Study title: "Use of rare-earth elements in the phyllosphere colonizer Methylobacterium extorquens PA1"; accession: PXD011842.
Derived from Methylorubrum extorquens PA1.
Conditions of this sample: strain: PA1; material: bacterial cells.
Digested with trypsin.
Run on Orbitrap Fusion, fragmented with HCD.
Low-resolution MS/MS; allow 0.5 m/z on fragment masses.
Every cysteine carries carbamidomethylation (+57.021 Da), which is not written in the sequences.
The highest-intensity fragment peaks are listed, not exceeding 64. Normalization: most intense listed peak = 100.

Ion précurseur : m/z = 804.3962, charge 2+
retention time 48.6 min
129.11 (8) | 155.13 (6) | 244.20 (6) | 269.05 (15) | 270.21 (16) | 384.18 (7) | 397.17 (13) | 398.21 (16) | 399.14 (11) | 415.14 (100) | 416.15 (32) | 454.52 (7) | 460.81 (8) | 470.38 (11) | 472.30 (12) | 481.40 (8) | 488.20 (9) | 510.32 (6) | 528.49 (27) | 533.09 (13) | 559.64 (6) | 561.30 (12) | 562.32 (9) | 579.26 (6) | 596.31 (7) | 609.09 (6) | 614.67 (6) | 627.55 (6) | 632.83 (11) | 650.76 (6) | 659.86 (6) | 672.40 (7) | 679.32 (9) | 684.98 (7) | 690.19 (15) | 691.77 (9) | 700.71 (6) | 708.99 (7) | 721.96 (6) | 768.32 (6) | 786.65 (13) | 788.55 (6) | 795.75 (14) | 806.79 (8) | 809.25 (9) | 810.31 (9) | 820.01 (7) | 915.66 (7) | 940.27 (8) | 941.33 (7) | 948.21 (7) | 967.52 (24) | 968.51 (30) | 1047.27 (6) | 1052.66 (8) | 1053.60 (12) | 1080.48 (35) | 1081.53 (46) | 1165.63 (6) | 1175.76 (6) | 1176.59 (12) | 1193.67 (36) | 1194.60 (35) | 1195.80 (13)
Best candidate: [Gln->pyro-Glu]-QPGTGHQDYILPGNK
Estimated probability: 90%
Mods: cyclisation to pyroglutamate on the N-terminus | Formula: C71H106N20O23 | Calculated mass: 1606.7740 Da | Precursor error: +2.4 ppm | Bond coverage: 5 of 14 | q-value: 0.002 | Neutral mass: 1606.778 Da | Order taken from the database: Q1-P2, G3-H6, Q7-Y9, P12-K15
Identified fragments:
129.11 (8) y1-H2O+ | 155.13 (6) ? | 244.20 (6) y2-NH3+ | 269.05 (15) ? | 270.21 (16) ? | 384.18 (7) ? | 397.17 (13) y4-H2O+ | 398.21 (16) y4-NH3+ | 399.14 (11) ? | 415.14 (100) y4+ | 416.15 (32) y4+ 13C | 454.52 (7) ? | 460.81 (8) ? | 470.38 (11) ? | 472.30 (12) ? | 481.40 (8) ? | 488.20 (9) ? | 510.32 (6) y5-H2O+ | 528.49 (27) y5+ | 533.09 (13) ? | 559.64 (6) ? | 561.30 (12) b6+ | 562.32 (9) ? | 579.26 (6) ? | 596.31 (7) ? | 609.09 (6) ? | 614.67 (6) ? | 627.55 (6) ? | 632.83 (11) ? | 650.76 (6) ? | 659.86 (6) ? | 672.40 (7) b7-NH3+ | 679.32 (9) ? | 684.98 (7) ? | 690.19 (15) ? | 691.77 (9) ? | 700.71 (6) y13++ | 708.99 (7) ? | 721.96 (6) ? | 768.32 (6) ? | 786.65 (13) ? | 788.55 (6) ? | 795.75 (14) prec-H2O++ | 806.79 (8) ? | 809.25 (9) ? | 810.31 (9) ? | 820.01 (7) ? | 915.66 (7) ? | 940.27 (8) ? | 941.33 (7) ? | 948.21 (7) ? | 967.52 (24) b9+ | 968.51 (30) ? | 1047.27 (6) ? | 1052.66 (8) ? | 1053.60 (12) ? | 1080.48 (35) b10+ | 1081.53 (46) ? | 1165.63 (6) a11+ | 1175.76 (6) b11-H2O+ | 1176.59 (12) b11-NH3+ | 1193.67 (36) b11+ | 1194.60 (35) ? | 1195.80 (13) ?